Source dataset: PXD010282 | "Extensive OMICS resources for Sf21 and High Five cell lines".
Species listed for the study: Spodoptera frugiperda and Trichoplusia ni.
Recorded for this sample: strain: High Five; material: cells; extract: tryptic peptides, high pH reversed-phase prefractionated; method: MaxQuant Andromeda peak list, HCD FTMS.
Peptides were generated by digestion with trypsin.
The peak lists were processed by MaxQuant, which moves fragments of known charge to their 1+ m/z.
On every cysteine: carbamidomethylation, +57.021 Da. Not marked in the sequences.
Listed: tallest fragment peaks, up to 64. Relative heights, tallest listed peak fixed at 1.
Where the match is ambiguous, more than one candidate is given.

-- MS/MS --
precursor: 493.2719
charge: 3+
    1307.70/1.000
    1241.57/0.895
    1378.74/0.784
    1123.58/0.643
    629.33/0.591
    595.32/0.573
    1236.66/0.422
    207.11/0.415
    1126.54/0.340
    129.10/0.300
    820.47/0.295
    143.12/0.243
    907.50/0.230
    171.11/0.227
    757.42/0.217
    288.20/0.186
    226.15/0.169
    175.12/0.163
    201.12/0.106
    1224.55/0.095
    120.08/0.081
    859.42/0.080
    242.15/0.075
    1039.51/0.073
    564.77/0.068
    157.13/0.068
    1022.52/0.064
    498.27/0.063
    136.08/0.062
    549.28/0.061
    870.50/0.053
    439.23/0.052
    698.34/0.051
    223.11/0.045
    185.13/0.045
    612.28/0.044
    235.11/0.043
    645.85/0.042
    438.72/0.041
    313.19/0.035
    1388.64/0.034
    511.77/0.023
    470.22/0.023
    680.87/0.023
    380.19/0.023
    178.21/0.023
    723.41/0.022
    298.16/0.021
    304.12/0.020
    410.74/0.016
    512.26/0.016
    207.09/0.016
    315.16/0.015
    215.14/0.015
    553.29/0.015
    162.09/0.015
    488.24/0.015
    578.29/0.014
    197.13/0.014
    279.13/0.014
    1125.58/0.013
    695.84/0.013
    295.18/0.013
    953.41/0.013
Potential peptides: {"VAAITDSPKPPPER": "firm"}
Modified residues: none
Monoisotopic mass: 1476.7936 Da
Share of listed intensity explained: 56%
Bonds covered: 11 of 13
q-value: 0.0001
From protein: 6-phosphogluconolactonase (LOC113503107, A0A7E5WIW6)
Position in protein: 159-172
Precursor neutral mass: 1476.794 Da
Interpreted peaks:
| m/z | ion |
|---|---|
| 143.12 | a2 |
| 157.13 | int AI-28 |
| 171.11 | b2 |
| 175.12 | y1 |
| 185.13 | int AI |
| 197.13 | int IT-18 |
| 215.14 | int IT |
| 226.15 | int PK |
| 242.15 | b3 |
| 295.18 | int SPK-18 |
| 298.16 | y5^2 |
| 304.12 | int TDS |
| 313.19 | int SPK |
| 410.74 | y7^2 |
| 498.27 | y4 |
| 511.77 | y9^2 |
| 578.29 | y5-17 |
| 595.32 | y5 |
| 645.85 | y12-17^2 |
| 680.87 | y13-18^2 |
| 723.41 | y6 |
| 820.47 | y7 |
| 907.50 | y8 |
| 1022.52 | y9 |
| 1123.58 | y10 |
| 1236.66 | y11 |
| 1307.70 | y12 |
| 1378.74 | y13 |